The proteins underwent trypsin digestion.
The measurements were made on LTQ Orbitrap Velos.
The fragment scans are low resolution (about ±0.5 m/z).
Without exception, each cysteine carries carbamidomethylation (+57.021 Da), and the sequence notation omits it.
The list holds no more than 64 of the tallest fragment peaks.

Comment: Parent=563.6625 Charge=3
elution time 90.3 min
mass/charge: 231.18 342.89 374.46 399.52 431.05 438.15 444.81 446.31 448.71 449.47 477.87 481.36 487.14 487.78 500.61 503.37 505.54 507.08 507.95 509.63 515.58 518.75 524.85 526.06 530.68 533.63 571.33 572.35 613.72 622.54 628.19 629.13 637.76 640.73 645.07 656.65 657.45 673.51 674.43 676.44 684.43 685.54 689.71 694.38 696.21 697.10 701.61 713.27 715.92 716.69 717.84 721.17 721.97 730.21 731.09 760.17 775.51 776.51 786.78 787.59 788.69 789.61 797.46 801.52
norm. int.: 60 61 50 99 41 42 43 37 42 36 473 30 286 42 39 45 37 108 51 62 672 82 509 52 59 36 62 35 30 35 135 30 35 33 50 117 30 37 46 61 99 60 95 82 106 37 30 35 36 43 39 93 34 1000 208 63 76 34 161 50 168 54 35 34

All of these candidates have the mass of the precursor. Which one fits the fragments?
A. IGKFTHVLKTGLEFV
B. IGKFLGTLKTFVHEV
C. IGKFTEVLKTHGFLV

The answer is IGKFTEVLKTHGFLV, option C.

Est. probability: 99%
Ions assigned:
231.18: y2
673.51: y6
801.52: y7
696.21: y12++
788.69: y14++
446.31: b4
676.44: b6
775.51: b7
628.19: b11++
656.65: b12++
730.21: b13++
487.14: b13+++
786.78: b14++
524.85: b14+++
721.17: b13-H2O++
507.08: y13+++ or y9++
776.51: b7 isotope